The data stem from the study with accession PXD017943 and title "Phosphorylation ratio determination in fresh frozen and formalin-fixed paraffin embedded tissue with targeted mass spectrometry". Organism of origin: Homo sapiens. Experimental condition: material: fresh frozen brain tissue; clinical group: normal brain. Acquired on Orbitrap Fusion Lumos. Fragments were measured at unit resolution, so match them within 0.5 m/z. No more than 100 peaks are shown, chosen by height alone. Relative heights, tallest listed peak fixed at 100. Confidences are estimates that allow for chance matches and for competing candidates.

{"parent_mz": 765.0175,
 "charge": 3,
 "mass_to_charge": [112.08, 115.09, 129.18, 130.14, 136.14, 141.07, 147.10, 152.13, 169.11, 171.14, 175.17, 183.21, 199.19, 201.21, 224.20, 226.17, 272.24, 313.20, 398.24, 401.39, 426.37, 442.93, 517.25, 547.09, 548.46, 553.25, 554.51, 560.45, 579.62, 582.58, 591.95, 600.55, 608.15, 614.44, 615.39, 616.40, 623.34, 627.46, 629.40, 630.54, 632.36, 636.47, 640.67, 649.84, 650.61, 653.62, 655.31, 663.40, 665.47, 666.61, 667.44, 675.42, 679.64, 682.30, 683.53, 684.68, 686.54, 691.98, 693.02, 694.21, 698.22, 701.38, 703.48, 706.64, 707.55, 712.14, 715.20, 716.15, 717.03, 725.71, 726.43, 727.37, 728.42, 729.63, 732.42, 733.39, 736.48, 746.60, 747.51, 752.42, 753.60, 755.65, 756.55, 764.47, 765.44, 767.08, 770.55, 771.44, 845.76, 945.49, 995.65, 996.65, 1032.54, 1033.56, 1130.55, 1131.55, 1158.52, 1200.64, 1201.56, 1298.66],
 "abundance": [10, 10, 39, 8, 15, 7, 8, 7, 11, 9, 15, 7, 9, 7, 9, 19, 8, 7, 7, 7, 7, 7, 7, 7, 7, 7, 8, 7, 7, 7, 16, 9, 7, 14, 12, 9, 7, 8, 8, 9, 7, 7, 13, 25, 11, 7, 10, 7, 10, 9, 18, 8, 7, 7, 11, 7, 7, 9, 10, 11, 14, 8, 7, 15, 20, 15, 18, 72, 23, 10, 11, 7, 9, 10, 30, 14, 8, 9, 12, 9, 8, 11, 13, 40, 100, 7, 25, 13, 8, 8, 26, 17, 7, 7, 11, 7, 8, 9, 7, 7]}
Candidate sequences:
  KLIAGAESPQPASGSS[Phospho]PSEEDR - moderate, 80%
  KLIAGAESPQPASGS[Phospho]SPSEEDR - very weak, 15%
Protein match: Protein kinase C epsilon type (PRKCE, Q02156); Position in protein: 322-343; Taxon: Homo sapiens; Neutral mass: 2292.031 Da
Peak identities for the leading candidate: y1 (175.17), y4 (548.46), y10 (1130.55), y12 (1298.66), y12^2+ (649.84), b4 (426.37), b6 (554.51), b7 (683.53), b8 (770.55), b10 (995.65), b11^2+ (547.09), b12^2+ (582.58), b15^2+ (698.22), y2-18 (272.24), y9-98 (945.49), y10-98 (1032.54), b8 iso1 (771.44), b10 iso1 (996.65), y10 iso1 (1131.55)